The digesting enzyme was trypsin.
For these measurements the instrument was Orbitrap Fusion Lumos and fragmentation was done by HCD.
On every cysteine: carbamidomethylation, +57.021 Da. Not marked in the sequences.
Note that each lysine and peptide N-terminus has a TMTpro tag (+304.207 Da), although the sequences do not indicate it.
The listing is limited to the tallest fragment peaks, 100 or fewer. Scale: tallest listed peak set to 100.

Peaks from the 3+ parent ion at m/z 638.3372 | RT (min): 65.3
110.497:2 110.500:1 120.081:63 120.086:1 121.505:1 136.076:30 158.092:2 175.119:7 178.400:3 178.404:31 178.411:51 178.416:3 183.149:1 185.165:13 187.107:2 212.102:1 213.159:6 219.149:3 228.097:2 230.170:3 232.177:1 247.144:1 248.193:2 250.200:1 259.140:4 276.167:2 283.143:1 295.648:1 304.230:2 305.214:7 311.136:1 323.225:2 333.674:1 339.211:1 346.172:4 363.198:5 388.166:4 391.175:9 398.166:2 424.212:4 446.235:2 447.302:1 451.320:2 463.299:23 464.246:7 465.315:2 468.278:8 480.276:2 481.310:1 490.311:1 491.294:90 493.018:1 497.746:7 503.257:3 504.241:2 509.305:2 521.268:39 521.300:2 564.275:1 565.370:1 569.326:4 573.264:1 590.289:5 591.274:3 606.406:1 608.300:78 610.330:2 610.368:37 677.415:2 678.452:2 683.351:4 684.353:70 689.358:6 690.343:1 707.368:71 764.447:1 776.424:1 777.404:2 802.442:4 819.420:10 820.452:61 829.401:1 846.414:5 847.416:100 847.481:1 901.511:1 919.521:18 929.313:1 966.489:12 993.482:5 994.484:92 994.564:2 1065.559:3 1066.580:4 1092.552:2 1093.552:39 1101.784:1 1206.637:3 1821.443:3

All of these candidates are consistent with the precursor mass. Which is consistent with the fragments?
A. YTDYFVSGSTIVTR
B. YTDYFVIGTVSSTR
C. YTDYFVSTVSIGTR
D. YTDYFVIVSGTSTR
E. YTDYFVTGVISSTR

Option D. Number of matched b and y ions: 11 for A, 14 for B, 11 for C, 17 for D and 12 for E.

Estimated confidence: firm
Interpreted peaks:
b4+ 847.416
b5+ 994.484
y6+ 608.300
y7+ 707.368
b3+ 684.353
F immonium 120.081
y8+ 820.452
b6+ 1093.552
y5+ 521.268
Y immonium 136.076
y9+ 919.521
int(VI-CO) 185.165
a5+ 966.489
a4+ 819.420
b1+ 468.278
tag ion 305.214
y1+ 175.119
y4+ 464.246
int(VI) 213.159
y7-H2O+ 689.358
y6-H2O+ 590.289
y3+ 363.198
y8-H2O+ 802.442
y2-NH3+ 259.140
b2+ 569.326
y3-NH3+ 346.172
y10+ 1066.580
a6+ 1065.559
y5-H2O+ 503.257
b7+ 1206.637
int(FV-CO) 219.149
y6-NH3+ 591.274
y5-NH3+ 504.241
y2+ 276.167
y1-NH3+ 158.092
int(VS) 187.107
y4-H2O+ 446.235
y7-NH3+ 690.343
int(FV) 247.144
y9-H2O+ 901.511
b4-H2O+ 829.401
y6-H2O++ 295.648